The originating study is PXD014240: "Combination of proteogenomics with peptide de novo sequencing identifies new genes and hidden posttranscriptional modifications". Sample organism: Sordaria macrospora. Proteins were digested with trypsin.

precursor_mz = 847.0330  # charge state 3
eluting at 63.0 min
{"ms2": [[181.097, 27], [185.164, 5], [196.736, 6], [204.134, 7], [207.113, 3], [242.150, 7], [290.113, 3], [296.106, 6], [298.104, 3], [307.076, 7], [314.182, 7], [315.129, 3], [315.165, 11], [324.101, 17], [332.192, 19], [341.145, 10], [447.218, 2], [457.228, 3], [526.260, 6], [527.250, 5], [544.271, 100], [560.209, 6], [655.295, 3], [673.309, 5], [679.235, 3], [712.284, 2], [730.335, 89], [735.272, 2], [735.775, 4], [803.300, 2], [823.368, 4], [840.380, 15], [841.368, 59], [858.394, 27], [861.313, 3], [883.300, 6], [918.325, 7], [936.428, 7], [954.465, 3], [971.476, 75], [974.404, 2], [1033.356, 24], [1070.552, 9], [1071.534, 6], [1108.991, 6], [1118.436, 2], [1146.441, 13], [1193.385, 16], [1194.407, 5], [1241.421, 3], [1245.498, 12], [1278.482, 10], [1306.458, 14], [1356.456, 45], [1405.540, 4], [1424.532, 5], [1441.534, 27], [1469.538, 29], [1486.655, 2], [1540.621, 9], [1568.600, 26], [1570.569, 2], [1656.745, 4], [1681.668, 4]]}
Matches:
1. YC[+57.0215]GN[+0.9840]SYHGWDDLVLQGEPDQGK (prob. 90%)
Modifications: carbamidomethylation on C2 and deamidation on N4 | Precursor mass error: +0.6 ppm | Explained intensity: 65% | Cleavages seen: 13 of 21 | Protein: Rieske domain-containing protein (SMACR_09295, A0A8S9A1D5) | Location: 523-544 | Protein's organism: Sordaria macrospora | Neutral mass: 2538.077 Da | Order taken from the database: Y1-C2, G3-H7, G8-D10, G21-K22
Identified fragments: y2 (204.134), internal LQ (242.150), a2 (296.106), y3-H2O (314.182), internal QGE (315.129), y3-NH3 (315.165), b2 (324.101), y3 (332.192), internal PDQ (341.145), y4 (447.218), y5-H2O (526.260), y5-NH3 (527.250), y5 (544.271), y6-H2O (655.295), y6 (673.309), y7 (730.335), b12++ (735.272), y8-H2O (840.380), y8 (858.394), b7 (883.300), y9 (971.476), y10 (1070.552), b10 (1241.421), b11 (1356.456), a12 (1441.534), b12 (1469.538), b13 (1568.600)